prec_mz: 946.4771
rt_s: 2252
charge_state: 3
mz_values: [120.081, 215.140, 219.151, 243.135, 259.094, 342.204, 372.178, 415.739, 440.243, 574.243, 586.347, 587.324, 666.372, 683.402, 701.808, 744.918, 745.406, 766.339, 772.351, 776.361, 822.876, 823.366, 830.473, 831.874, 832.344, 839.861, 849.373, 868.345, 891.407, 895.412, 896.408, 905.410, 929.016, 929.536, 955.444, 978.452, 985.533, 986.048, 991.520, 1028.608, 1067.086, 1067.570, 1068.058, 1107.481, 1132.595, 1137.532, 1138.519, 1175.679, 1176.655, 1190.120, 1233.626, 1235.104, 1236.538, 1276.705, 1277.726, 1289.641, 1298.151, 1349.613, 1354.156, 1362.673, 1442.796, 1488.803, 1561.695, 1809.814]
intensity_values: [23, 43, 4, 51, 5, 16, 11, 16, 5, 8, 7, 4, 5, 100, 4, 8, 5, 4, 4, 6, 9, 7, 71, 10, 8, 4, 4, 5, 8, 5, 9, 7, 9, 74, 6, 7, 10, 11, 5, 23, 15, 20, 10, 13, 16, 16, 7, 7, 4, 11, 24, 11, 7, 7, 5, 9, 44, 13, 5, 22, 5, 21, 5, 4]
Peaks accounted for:
y4 586.35
y5 +P 683.40
y5++ 342.20
y6 +F 830.47
y6++ 415.74
y7 +V 929.54
y8 +V 1028.61
y9 +F 1175.68
y12 +PDT 1488.80
y16++ 985.53
y17++ +Y 1067.09
y18++ +M 1132.60
y19++ +D 1190.12
y20++ +S 1233.63
y21++ +E 1298.15
y22++ +E 1362.67
b2 +IE 243.14
b3 +E 372.18
b5 +SD 574.24
b7 +MY 868.35
b9 +LR 1137.53
b11 +PD 1349.61
b13 +PD 1561.70
b14++ +T 831.87
b15 +F 1809.81
b15++ 905.41
y5-NH3 666.37
y21-NH3++ 1289.64
y22-NH3++ 1354.16
b13-H2O++ 772.35
b14-H2O++ 822.88
b14-NH3++ 823.37
b15-H2O++ 896.41
a2 215.14
internal EE 259.09
internal PWR 440.24
F immonium 120.08
Hits:
* IEESDMYLRPDPDTFVVFPWRPK (99%)
Modifications: none; Formula: C132H193N31O37S; Calculated monoisotopic mass: 2836.3894 Da; Cleavages seen: 16 of 22; Taxon: Acididesulfobacillus acetoxydans

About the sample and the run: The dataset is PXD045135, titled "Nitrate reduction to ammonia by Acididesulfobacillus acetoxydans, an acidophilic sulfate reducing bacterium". The material is from Acididesulfobacillus acetoxydans. The enzyme used for digestion was trypsin. Instrument: Orbitrap Exploris 480 (fragmentation by HCD).